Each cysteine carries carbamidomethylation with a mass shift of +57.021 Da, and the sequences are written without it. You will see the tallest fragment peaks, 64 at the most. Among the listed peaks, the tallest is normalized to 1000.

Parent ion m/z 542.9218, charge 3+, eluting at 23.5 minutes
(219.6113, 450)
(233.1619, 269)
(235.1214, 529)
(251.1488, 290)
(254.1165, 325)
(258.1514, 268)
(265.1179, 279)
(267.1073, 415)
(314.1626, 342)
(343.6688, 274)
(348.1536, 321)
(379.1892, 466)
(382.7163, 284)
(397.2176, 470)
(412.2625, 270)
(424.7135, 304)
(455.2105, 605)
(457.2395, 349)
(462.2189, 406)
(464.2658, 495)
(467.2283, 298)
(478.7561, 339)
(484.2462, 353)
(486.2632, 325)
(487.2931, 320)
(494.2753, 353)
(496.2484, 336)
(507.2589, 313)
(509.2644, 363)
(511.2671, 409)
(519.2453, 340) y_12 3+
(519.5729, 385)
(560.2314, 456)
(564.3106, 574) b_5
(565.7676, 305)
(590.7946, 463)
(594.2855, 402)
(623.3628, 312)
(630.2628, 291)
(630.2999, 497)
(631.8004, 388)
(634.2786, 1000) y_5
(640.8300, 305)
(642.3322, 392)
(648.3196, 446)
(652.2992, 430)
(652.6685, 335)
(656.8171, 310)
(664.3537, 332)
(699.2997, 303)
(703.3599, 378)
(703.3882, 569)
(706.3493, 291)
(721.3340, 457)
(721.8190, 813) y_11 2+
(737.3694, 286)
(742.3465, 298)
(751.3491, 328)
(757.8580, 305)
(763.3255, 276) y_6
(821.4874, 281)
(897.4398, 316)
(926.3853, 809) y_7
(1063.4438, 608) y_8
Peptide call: AIEHIHYEDENTR
P(correct): 0.99
Not ruled out: none
Modified residues: none | Theoretical neutral mass: 1625.7434 Da | Matched intensity: 18% | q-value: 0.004 | Termini: one end was not made by the enzyme | Order not fixed by the main ion series: E3-I5, D9-R13

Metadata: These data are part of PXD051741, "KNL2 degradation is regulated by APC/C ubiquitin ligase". Sample origin: Arabidopsis thaliana. Sample conditions: extract: IgG bead affinity purification, in-gel tryptic digest. Digestion: trypsin. Spectrometer: maXis.